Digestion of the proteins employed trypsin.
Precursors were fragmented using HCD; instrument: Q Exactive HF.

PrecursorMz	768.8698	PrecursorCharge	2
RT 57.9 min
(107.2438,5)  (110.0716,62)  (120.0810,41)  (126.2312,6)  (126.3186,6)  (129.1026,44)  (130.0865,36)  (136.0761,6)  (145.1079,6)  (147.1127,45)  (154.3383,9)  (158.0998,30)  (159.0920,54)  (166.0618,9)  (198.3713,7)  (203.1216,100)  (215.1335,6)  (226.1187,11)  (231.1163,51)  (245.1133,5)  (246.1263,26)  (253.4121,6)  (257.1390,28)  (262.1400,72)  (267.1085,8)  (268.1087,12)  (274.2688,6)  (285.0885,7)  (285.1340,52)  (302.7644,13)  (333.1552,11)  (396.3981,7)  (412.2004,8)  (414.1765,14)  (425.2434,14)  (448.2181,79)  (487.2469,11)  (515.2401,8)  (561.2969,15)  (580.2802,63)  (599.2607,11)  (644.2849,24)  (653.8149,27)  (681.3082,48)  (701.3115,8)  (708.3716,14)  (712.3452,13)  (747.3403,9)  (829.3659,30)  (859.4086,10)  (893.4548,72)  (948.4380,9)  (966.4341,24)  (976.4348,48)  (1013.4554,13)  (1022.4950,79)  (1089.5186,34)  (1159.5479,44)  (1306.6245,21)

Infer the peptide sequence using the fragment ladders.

Neutral precursor mass: 1535.725 Da, from m/z 768.8698 at charge 2+.

The y-ion series, read from the C-terminus, with a start of 19.018 (water plus a proton):
y1 147.1127: +128.0949 = K
y2 262.1400: +115.0273 = D
y3 448.2181: +186.0781 = W
y5 708.3716: +260.1535 = perhaps F + L/I (order unknown)
y7 893.4548: +185.0832 = perhaps A + N, or G + Q (order unknown)
y8 1022.4950: +129.0402 = E
y9 1159.5479: +137.0529 = H
y10 1306.6245: +147.0766 = F
Remaining mass between the last y ion and MH+: 230.11 = perhaps E + T, or M + V (order unknown)

b series, read from the N-terminus, beginning at a proton (1.007):
b2 231.1163: +230.1090 = perhaps E + T, or M + V (order unknown)
b4 515.2401: +284.1238 = perhaps F + H (order unknown)
b5 644.2849: +129.0448 = E
b6 701.3115: +57.0266 = G
b7 829.3659: +128.0544 = Q
b8 976.4348: +147.0689 = F
b9 1089.5186: +113.0838 = L/I
The whole peptide (MH+ - H2O) lies 429.20 above the last b ion, matching unidentified residues

Sequence with mass gaps: <230.1090>FHEGQFLWDK. L stands for leucine or isoleucine, which have the same mass.

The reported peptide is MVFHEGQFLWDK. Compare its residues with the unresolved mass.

Gap 230.1090 -> MV (230.109)
Calculated mass 1535.723 Da; observed 1535.725 Da.

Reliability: 99%
Fragment annotation: a2 203.1216; y8 1022.4950; y3 448.2181; y2 262.1400; y7 893.4548; y9²⁺ 580.2802; imm(H) 110.0716; imm(W) 159.0920; internal FH 285.1340; b2 231.1163; b8 976.4348; y1 147.1127; y1-H2O 129.1026; y9 1159.5479; imm(F) 120.0810; y1-NH3 130.0865; b9 1089.5186; b7 829.3659; internal FH-CO 257.1390; y10²⁺ 653.8149; b5 644.2849; y10 1306.6245; y5 708.3716; internal FHE 414.1765; a4 487.2469; internal GQF 333.1552; a8 948.4380; b4 515.2401; b6 701.3115; internal HE 267.1085; y2-NH3 245.1133